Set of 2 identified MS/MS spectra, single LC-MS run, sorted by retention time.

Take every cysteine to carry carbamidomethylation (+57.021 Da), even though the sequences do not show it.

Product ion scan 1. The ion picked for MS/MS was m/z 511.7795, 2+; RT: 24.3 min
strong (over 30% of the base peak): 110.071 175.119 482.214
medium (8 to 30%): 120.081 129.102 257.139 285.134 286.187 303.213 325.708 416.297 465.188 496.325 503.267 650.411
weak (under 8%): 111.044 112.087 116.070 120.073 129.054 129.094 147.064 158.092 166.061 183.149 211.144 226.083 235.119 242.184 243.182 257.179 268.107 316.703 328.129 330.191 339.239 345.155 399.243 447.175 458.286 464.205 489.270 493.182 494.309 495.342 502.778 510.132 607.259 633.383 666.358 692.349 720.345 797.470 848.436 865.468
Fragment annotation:
110.071,imm. H
112.087,imm. R-NH3
120.081,imm. F
158.092,y_1-NH3
175.119,y_1
183.149,int. PL-CO
211.144,int. PL
226.083,b_2
235.119,int. HP
242.184,int. LK
257.139,int. FH-CO
257.179,y_4²⁺
285.134,int. FH
286.187,y_2-NH3
303.213,y_2
325.708,y_5²⁺
339.239,int. PLK
345.155,a_3
399.243,y_6²⁺
416.297,y_3
493.182,b_4-NH3
495.342,y_4-H2O
496.325,y_4-NH3
502.778,prec-H2O²⁺
503.267,prec-NH3²⁺
607.259,b_5
633.383,y_5-NH3
650.411,y_5
692.349,a_6
720.345,b_6
797.470,y_6
848.436,b_7
Interpretation: [Gln->pyro-Glu]-QNFHPLKR [99%]
Matched intensity: 70%; Protein: Metallophosphoesterase 1 (MPPE1, Q53F39)

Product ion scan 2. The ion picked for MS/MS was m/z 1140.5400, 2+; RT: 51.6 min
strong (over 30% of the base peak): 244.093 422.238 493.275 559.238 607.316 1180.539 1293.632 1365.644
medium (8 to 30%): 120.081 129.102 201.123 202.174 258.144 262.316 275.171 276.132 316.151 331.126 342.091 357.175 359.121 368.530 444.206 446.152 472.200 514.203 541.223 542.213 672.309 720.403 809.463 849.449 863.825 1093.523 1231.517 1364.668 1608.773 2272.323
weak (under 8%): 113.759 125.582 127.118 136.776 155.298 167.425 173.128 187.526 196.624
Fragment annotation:
120.081,imm. F
129.102,y_1-H2O
173.128,a_2
201.123,b_2
244.093,int. DQ
258.144,y_2-NH3
275.171,y_2
276.132,int. FQ
316.151,b_3
331.126,int. SDQ
357.175,int. QDL
359.121,int. DQD
422.238,y_3
444.206,b_4
446.152,int. SDQD
472.200,int. DQDL
493.275,y_4
541.223,b_5-H2O
542.213,b_5-NH3
559.238,b_5
607.316,y_5
672.309,b_6
720.403,y_6
849.449,y_7
1093.523,y_9
1180.539,y_10
1293.632,y_11
1364.668,y_12
Interpretation: LSDQDLDQALSDEELNAFQK selected as M+1 [90%]
Matched intensity: 77%; Protein: Mitochondrial Rho GTPase 2 (RHOT2, Q8IXI1)

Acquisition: Sample: Homo sapiens. Proteins were subjected to digestion with trypsin. The peptide ions were fragmented by HCD.